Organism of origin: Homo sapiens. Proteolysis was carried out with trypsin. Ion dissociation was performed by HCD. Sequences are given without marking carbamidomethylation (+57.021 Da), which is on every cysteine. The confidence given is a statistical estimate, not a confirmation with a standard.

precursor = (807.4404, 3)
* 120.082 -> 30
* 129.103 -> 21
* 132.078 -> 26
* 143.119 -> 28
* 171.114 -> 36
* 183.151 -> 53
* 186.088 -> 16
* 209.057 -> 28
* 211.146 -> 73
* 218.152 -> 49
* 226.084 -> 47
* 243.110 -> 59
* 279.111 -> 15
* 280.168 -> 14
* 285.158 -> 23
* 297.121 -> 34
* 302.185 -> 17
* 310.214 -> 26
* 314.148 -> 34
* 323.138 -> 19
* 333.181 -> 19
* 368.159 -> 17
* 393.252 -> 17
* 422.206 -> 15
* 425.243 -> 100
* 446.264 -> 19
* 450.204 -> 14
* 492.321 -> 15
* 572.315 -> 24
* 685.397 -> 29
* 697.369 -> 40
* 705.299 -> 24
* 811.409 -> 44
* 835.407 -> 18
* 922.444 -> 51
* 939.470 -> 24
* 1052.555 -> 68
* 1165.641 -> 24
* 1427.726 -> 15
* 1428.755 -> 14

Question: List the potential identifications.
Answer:
* VANQASLPLVDFIIQNGGHLDAK (0.99)

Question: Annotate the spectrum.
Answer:
218.15,y2
333.18,y3
446.26,y4
697.37,y7
811.41,y8
939.47,y9
1052.56,y10
1165.64,y11
1427.73,y13
171.11,b2
285.16,b3
129.10,y1-H2O
922.44,y9-NH3
143.12,a2
310.21,int. PLV
314.15,int. ANQ
425.24,int. PLVD
572.32,int. PLVDF
685.40,int. PLVDFI
120.08,F immonium

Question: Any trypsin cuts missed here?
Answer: Count: 0.

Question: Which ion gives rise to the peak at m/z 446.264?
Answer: The ion observed at m/z 446.264 is y4. It represents the last 4 residues (LDAK), charge 1+.

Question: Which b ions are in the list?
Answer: b2 and b3.

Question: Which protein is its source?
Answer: Arf-GAP with SH3 domain, ANK repeat and PH domain-containing protein 3 (ASAP3, Q8TDY4), residues 596 to 618.